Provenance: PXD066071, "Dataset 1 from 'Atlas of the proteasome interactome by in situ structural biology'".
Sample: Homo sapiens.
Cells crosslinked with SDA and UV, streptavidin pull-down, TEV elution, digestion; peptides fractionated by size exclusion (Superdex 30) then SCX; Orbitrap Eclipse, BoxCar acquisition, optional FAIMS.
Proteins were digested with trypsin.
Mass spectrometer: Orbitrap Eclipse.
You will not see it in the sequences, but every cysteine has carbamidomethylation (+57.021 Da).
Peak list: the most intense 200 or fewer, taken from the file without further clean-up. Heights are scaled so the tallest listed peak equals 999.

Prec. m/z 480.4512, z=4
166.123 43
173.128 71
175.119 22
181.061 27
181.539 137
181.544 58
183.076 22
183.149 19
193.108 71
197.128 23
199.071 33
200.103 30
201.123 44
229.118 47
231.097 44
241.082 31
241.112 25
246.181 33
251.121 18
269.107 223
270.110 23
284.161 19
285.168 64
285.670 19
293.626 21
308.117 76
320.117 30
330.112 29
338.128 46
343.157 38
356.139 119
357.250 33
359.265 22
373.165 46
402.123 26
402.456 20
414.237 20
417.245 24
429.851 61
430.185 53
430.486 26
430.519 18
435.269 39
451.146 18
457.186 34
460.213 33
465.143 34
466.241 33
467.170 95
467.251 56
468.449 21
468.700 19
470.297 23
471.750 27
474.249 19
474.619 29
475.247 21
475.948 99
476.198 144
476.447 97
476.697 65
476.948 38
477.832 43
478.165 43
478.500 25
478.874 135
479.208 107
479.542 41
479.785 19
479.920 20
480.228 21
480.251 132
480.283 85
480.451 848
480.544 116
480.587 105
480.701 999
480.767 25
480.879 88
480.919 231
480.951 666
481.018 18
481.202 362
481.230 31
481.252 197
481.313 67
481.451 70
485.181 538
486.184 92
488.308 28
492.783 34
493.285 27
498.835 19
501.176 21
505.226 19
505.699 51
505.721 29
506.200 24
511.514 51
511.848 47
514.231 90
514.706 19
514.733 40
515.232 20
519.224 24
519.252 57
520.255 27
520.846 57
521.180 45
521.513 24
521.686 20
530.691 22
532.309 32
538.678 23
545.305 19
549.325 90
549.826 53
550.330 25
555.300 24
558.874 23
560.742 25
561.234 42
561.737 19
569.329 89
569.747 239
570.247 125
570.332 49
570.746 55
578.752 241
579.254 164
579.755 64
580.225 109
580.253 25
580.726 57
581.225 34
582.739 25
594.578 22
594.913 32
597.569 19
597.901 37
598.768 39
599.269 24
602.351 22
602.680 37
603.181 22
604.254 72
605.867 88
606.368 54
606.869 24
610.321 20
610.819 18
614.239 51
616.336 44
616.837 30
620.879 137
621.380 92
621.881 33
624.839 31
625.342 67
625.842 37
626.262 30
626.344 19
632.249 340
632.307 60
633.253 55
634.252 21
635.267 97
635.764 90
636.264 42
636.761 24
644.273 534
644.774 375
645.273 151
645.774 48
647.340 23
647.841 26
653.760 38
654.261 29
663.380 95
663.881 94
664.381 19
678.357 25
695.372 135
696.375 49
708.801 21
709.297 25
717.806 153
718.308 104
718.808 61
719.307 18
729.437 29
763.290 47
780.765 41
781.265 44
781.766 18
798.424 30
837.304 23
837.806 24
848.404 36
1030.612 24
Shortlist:
* HMSEFMECNLNELVK with a calcium ion in place of two protons (+37.947 Da) (unlocalised), probable
Taxon: Homo sapiens
Explained peaks:
- 480.701: p^4 iso1
- 480.451: p^4
- 485.181: b4
- 644.273: y10^2
- 644.774: y10^2 iso1
- 632.249: b5
- 578.752: y9^2
- 569.747: y9-18^2
- 269.107: b2
- 579.254: y9^2 iso1
- 717.806: y11^2
- 645.273: y10^2 iso2
- 476.198: p-17^4
- 570.247: y9-18^2 iso1
- 356.139: b3
- 718.308: y11^2 iso1
- 475.948: p-18^4
- 476.447: p-17^4 iso1
- 635.267: y10-18^2
- 467.170: b4-18
- 486.184: b4 iso1
- 635.764: y10-18^2 iso1
- 604.254: a5
- 476.697: p-17^4 iso2
- 579.755: y9^2 iso2
- 718.808: y11^2 iso2
- 633.253: b5 iso1
- 570.746: y9-18^2 iso2
- 614.239: b5-18
- 645.774: y10^2 iso3
- 763.290: b6
- 338.128: b3-18
- 781.265: b12^2 iso1
- 636.264: y10-18^2 iso2
- 780.765: b12^2
- 476.948: p-17^4 iso3
- 602.680: b9^2
- 457.186: a4
- 246.181: y2
- 488.308: y4
- 709.297: y11-17^2
- 241.112: a2
- 580.253: y9^2 iso3
- 636.761: y10-18^2 iso3
- 837.806: b13^2 iso1
- 837.304: b13^2
- 470.297: y4-18
- 270.110: b2 iso1
- 602.351: y5
- 603.181: b9^2 iso1
- 359.265: y3
- 634.252: b5 iso2
- 708.801: y11-18^2
- 781.766: b12^2 iso2
- 719.307: y11^2 iso3